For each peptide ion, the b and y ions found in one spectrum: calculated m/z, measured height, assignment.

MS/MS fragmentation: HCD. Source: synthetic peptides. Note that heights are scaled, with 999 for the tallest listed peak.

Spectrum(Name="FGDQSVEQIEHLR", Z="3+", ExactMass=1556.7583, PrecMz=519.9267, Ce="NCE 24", m_z=[175.119, 205.097, 213.135, 277.656, 288.203, 320.124, 334.198, 398.227, 425.262, 448.183, 462.749, 512.283, 535.215, 554.305, 555.799, 619.828, 634.283, 667.389, 677.341, 705.852, 763.326, 795.447, 891.384, 924.490, 1023.558, 1110.590], y=[30, 190, 10, 10, 40, 90, 30, 30, 80, 50, 80, 120, 30, 170, 380, 160, 30, 90, 509, 999, 20, 70, 40, 80, 20, 20], ann=["y1", "b2", "y3++", "y4++", "y2", "b3", "y5++", "y6++", "y3", "b4", "y7++", "y8++", "b5", "y4", "y9++", "y10++", "b6", "y5", "y11++", "y12++", "b7", "y6", "b8", "y7", "y8", "y9"])

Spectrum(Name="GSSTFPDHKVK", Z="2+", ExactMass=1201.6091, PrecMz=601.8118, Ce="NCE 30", m_z=[145.061, 147.113, 246.181, 333.140, 362.211, 374.276, 435.745, 480.209, 486.269, 511.335, 528.759, 529.785, 573.301, 626.362, 723.415, 829.348, 870.483, 957.442, 971.531, 1056.511, 1058.563], y=[80, 130, 80, 50, 70, 60, 90, 30, 60, 200, 20, 160, 50, 50, 999, 30, 300, 60, 100, 80, 60], ann=["b2", "y1", "y2", "b4", "y6++", "y3", "y7++", "b5", "y8++", "y4", "b10++", "y9++", "y10++", "y5", "y6", "b8", "y7", "b9", "y8", "b10", "y9"])

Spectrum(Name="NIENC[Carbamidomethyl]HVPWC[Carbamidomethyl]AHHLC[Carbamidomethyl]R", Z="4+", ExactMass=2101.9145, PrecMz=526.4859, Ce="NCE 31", m_z=[175.119, 228.134, 293.150, 335.150, 361.679, 412.855, 448.234, 477.213, 544.908, 570.253, 582.922, 585.293, 618.779, 625.936, 663.631, 668.314, 722.352, 736.843, 793.389, 953.419, 1236.551], y=[43, 86, 43, 43, 43, 143, 71, 100, 86, 100, 143, 128, 999, 385, 86, 157, 100, 43, 71, 71, 43], ann=["y1", "b2", "y4++", "y2", "y5++", "y9+++", "y3", "y7++", "y12+++", "y8++", "y13+++", "y4", "y9++", "y14+++", "y15+++", "y10++", "y5", "y11++", "y6", "y7", "y9"])

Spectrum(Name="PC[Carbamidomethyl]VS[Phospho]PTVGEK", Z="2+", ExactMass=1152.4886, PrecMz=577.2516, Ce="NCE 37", m_z=[147.113, 258.091, 276.155, 333.177, 357.159, 432.245, 533.293, 630.346, 797.344, 896.412, 1056.443], y=[529, 999, 110, 679, 150, 390, 120, 799, 60, 50, 40], ann=["y1", "b2", "y2", "y3", "b3", "y4", "y5", "y6", "y7", "y8", "y9"])

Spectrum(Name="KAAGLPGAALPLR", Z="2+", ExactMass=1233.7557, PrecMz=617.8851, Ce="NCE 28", m_z=[175.119, 200.139, 271.176, 328.198, 385.256, 397.748, 441.282, 498.340, 538.335, 569.377, 640.414, 666.393, 697.436, 737.430, 794.488, 850.515, 907.572, 964.594, 1035.631, 1060.651, 1106.668], y=[40, 50, 40, 20, 40, 60, 509, 20, 20, 20, 10, 10, 40, 10, 999, 30, 40, 70, 140, 10, 100], ann=["y1", "b2", "b3", "b4", "y3", "y8++", "b5", "y4", "b6", "y5", "y6", "b8", "y7", "b9", "y8", "b10", "y9", "y10", "y11", "b12", "y12"])

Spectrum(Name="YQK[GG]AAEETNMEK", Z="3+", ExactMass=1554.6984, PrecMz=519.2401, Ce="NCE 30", m_z=[147.113, 267.637, 276.155, 292.129, 303.156, 311.647, 338.674, 403.196, 407.196, 467.717, 521.239, 534.267, 605.304, 622.286, 632.796, 676.341, 696.825, 751.329, 805.384, 880.372, 934.427, 951.409, 1022.446], y=[200, 40, 260, 440, 100, 70, 80, 30, 230, 40, 440, 220, 190, 959, 350, 210, 50, 999, 130, 569, 70, 340, 160], ann=["y1", "b3++", "y2", "b2", "b4++", "y5++", "b5++", "b6++", "y3", "b7++", "y4", "b3", "b4", "y5", "y10++", "b5", "y11++", "y6", "b6", "y7", "b7", "y8", "y9"])

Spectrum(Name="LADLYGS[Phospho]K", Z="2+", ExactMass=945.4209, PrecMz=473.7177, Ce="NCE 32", m_z=[147.113, 185.128, 300.155, 314.111, 371.133, 534.196, 762.307, 833.344], y=[320, 999, 939, 80, 80, 210, 450, 340], ann=["y1", "b2", "b3", "y2", "y3", "y4", "y6", "y7"])

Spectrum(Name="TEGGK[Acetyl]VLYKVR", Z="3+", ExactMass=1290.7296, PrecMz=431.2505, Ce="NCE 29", m_z=[175.119, 231.098, 274.187, 283.176, 339.719, 389.253, 402.282, 474.305, 502.816, 531.327, 565.346, 595.848, 678.430, 777.498, 947.604], y=[160, 220, 100, 30, 60, 80, 210, 120, 170, 999, 460, 120, 749, 480, 10], ann=["y1", "b2", "y2", "y4++", "y5++", "y6++", "y3", "y7++", "y8++", "y9++", "y4", "y10++", "y5", "y6", "y7"])

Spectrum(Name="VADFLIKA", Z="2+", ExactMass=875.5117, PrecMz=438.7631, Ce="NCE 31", m_z=[171.113, 218.150, 286.140, 331.234, 444.318, 591.386, 706.413, 777.451], y=[509, 999, 240, 370, 190, 190, 430, 709], ann=["b2", "y2", "b3", "y3", "y4", "y5", "y6", "y7"])

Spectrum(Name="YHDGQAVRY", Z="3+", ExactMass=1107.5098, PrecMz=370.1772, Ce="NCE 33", m_z=[182.081, 219.129, 237.093, 301.130, 338.182, 416.156, 437.251, 473.178, 508.288, 601.237, 672.274], y=[50, 30, 10, 709, 769, 270, 999, 190, 659, 70, 20], ann=["y1", "y3++", "b4++", "b2", "y2", "b3", "y3", "b4", "y4", "b5", "b6"])

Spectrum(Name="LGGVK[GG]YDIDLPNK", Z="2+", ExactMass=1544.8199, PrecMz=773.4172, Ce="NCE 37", m_z=[147.113, 171.113, 228.134, 261.156, 327.203, 358.208, 471.293, 569.341, 586.320, 610.320, 659.854, 699.404, 732.404, 814.430, 847.431, 977.494, 1075.542, 1219.632], y=[120, 100, 250, 250, 40, 999, 240, 60, 100, 20, 20, 70, 30, 130, 20, 210, 30, 40], ann=["y1", "b2", "b3", "y2", "b4", "y3", "y4", "b5", "y5", "y9++", "y10++", "y6", "b6", "y7", "b7", "y8", "b9", "y9"])

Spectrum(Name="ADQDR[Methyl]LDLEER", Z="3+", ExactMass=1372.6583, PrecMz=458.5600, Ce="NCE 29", m_z=[175.119, 187.071, 273.648, 300.640, 304.162, 433.204, 472.762, 530.275, 546.288, 594.304, 600.274, 651.818, 661.315, 774.399, 828.385], y=[90, 160, 10, 10, 230, 150, 140, 360, 210, 999, 30, 829, 110, 40, 40], ann=["y1", "b2", "y4++", "b5++", "y2", "y3", "y7++", "y8++", "y4", "y9++", "b5", "y10++", "y5", "y6", "b7"])

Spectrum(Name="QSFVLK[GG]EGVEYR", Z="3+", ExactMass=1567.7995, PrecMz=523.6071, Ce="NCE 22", m_z=[175.119, 216.098, 283.650, 312.161, 338.182, 363.166, 376.682, 409.232, 462.235, 467.225, 473.753, 497.751, 502.264, 551.798, 554.293, 566.293, 575.319, 603.828, 616.320, 623.315, 677.362, 720.878, 752.357, 817.457, 994.495, 1107.579], y=[50, 110, 40, 40, 210, 70, 40, 70, 110, 529, 70, 829, 30, 20, 789, 270, 150, 210, 10, 999, 270, 100, 549, 20, 40, 20], ann=["y1", "b2", "y4++", "y5++", "y2", "b3", "y6++", "b6++", "b4", "y3", "b7++", "y7++", "b8++", "b9++", "y8++", "y4", "b5", "y9++", "b10++", "y5", "y10++", "y11++", "y6", "b6", "y7", "y8"])

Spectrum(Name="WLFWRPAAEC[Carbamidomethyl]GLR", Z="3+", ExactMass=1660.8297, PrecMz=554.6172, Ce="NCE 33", m_z=[175.119, 300.171, 345.224, 437.216, 505.255, 515.267, 608.306, 634.298, 681.840, 705.335, 738.382, 776.372, 873.425], y=[50, 50, 20, 10, 50, 50, 190, 20, 999, 30, 430, 10, 130], ann=["y1", "b2", "y3", "y8++", "y4", "y9++", "y10++", "y5", "y11++", "y6", "y12++", "y7", "y8"])